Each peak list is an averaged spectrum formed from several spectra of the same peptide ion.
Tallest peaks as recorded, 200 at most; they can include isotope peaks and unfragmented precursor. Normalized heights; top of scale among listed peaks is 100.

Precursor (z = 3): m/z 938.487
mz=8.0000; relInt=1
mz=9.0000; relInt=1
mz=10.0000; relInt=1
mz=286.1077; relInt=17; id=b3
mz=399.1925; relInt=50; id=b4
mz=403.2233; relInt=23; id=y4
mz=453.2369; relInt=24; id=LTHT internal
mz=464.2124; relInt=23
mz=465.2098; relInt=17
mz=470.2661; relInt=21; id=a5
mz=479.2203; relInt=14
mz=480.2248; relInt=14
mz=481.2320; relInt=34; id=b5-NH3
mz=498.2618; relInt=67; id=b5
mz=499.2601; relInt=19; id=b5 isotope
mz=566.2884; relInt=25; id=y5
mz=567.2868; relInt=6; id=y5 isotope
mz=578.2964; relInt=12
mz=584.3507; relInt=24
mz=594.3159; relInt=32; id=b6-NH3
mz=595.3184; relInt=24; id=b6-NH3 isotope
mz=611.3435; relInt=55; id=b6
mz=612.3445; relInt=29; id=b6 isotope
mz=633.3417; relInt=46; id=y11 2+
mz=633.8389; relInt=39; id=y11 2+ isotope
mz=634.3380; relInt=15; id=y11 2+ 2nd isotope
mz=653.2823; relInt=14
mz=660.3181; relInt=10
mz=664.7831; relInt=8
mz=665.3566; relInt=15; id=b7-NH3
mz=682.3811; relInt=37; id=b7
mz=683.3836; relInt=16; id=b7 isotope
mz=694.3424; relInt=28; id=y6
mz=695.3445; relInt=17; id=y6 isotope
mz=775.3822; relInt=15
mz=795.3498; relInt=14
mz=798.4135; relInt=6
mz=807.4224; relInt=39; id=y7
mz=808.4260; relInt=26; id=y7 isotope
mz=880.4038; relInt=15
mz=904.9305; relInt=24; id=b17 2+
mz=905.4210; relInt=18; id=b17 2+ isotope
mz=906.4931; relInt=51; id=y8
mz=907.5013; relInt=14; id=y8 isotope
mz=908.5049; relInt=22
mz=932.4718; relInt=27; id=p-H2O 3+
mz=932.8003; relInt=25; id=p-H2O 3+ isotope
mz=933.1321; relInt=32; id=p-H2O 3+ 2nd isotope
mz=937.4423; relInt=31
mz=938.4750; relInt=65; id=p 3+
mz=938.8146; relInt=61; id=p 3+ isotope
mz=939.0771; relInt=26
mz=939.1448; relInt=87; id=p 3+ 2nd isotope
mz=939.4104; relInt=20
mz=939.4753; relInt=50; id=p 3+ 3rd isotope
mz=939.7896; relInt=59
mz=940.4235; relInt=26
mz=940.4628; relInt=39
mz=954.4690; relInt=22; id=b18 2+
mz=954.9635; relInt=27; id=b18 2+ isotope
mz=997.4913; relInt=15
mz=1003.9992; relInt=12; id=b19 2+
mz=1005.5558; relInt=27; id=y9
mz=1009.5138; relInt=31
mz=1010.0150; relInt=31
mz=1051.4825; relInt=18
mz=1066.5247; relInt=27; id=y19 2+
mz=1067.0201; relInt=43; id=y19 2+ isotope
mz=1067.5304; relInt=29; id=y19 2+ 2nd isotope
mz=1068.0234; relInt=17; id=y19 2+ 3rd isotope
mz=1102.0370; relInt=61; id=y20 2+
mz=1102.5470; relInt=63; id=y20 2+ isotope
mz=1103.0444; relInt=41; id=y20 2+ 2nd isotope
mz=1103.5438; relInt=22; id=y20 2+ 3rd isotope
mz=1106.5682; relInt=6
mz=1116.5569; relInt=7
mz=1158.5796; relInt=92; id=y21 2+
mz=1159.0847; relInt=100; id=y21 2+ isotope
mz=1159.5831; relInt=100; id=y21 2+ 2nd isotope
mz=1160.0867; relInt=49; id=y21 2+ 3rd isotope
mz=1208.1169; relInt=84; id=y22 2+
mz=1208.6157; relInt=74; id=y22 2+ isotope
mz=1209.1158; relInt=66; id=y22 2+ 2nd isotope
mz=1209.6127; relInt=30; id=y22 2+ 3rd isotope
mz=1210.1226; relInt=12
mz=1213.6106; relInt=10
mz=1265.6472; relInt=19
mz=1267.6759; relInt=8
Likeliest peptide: GNNLVIADPLTHTSDPYVVLQYGAQK
Posterior probability: 90%
Modified residues: none
Calculated mass: 2812.4396 Da
Share of listed intensity explained: 79%
Stretches of unproven order: G1-N3, D8-D15, P16-Y17, G23-K26

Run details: The biological source of the sample is Zea mays. The data were collected using CID fragmentation.